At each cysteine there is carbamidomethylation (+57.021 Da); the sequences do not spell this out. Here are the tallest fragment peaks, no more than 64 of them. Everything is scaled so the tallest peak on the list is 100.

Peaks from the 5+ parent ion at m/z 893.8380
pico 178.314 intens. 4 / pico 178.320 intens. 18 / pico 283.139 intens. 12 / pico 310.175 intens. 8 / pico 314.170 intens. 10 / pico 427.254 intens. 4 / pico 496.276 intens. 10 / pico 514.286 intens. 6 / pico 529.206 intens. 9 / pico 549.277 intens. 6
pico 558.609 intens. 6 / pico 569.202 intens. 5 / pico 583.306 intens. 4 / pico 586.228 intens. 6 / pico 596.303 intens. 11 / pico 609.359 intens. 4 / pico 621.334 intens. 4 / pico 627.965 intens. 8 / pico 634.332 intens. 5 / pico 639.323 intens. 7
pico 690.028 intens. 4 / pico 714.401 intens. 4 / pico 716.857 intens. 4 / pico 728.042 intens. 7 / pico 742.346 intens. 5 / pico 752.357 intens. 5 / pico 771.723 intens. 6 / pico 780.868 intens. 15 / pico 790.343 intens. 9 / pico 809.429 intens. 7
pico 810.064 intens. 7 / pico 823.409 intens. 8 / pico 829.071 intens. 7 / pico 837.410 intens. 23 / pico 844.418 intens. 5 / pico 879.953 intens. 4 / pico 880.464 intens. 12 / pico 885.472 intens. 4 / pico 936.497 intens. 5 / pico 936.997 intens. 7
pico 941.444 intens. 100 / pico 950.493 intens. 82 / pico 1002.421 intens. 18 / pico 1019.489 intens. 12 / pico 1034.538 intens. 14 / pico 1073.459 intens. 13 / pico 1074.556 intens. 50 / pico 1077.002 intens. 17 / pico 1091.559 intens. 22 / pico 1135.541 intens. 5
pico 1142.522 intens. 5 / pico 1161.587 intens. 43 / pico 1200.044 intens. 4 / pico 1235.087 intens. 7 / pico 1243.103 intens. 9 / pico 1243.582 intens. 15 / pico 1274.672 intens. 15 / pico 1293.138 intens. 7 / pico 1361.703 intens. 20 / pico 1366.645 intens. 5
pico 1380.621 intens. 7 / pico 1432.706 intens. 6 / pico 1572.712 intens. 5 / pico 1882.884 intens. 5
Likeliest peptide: NRLDQDTSIHWHGIILPANMDGVPGLSFHGIAPDGMYEYK (confidence 75%) / NRLDQDTSIHWHGILLPANMDGVPGLSFHGIAPDGMYEYK (confidence 25%)
Precursor neutral mass: 4464.154 Da
Ions assigned (first sequence):
pico 178.314 intens. 4 n/a / pico 178.320 intens. 18 n/a / pico 283.139 intens. 12 int(PAN) / pico 310.175 intens. 8 y2 / pico 314.170 intens. 10 n/a / pico 427.254 intens. 4 n/a / pico 496.276 intens. 10 n/a / pico 514.286 intens. 6 n/a / pico 529.206 intens. 9 int(PANMD) / pico 549.277 intens. 6 n/a
pico 558.609 intens. 6 b14+++ / pico 569.202 intens. 5 n/a / pico 583.306 intens. 4 n/a / pico 586.228 intens. 6 int(PANMDG) / pico 596.303 intens. 11 b15+++ / pico 609.359 intens. 4 n/a / pico 621.334 intens. 4 n/a / pico 627.965 intens. 8 y17+++ / pico 634.332 intens. 5 n/a / pico 639.323 intens. 7 int(PGLSFH)
pico 690.028 intens. 4 b18+++ / pico 714.401 intens. 4 n/a / pico 716.857 intens. 4 n/a / pico 728.042 intens. 7 b19+++ / pico 742.346 intens. 5 b6 / pico 752.357 intens. 5 b12++ / pico 771.723 intens. 6 b20+++ / pico 780.868 intens. 15 b13++ / pico 790.343 intens. 9 y6 / pico 809.429 intens. 7 n/a
pico 810.064 intens. 7 b21+++ / pico 823.409 intens. 8 n/a / pico 829.071 intens. 7 b22+++ / pico 837.410 intens. 23 b14++ / pico 844.418 intens. 5 n/a / pico 879.953 intens. 4 n/a / pico 880.464 intens. 12 n/a / pico 885.472 intens. 4 n/a / pico 936.497 intens. 5 n/a / pico 936.997 intens. 7 n/a
pico 941.444 intens. 100 y17++ / pico 950.493 intens. 82 b16++ / pico 1002.421 intens. 18 y8 / pico 1019.489 intens. 12 y19++ / pico 1034.538 intens. 14 b18++ / pico 1073.459 intens. 13 y9 / pico 1074.556 intens. 50 n/a / pico 1077.002 intens. 17 y20++ / pico 1091.559 intens. 22 b19++ / pico 1135.541 intens. 5 n/a
pico 1142.522 intens. 5 y21++ / pico 1161.587 intens. 43 n/a / pico 1200.044 intens. 4 n/a / pico 1235.087 intens. 7 n/a / pico 1243.103 intens. 9 b22++ / pico 1243.582 intens. 15 n/a / pico 1274.672 intens. 15 n/a / pico 1293.138 intens. 7 n/a / pico 1361.703 intens. 20 n/a / pico 1366.645 intens. 5 b11
pico 1380.621 intens. 7 y12 / pico 1432.706 intens. 6 n/a / pico 1572.712 intens. 5 n/a / pico 1882.884 intens. 5 n/a
Probably co-isolated: LAELSLSPDQLGFLER [z=2] - b3 (314.17), b4 (427.25), b5 (514.29), y5 (621.33), b7 (714.40), y9 (1074.56), y10 (1161.59), y11 (1274.67), y12 (1361.70)

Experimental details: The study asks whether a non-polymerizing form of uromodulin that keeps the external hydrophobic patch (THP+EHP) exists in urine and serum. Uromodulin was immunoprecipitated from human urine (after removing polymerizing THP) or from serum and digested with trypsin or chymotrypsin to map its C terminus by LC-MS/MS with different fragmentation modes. Sample conditions: organism: Homo sapiens; method: Orbitrap Fusion Lumos, trypsin digest, EThcD. The proteins had been digested by trypsin. Ions fragmented via HCD.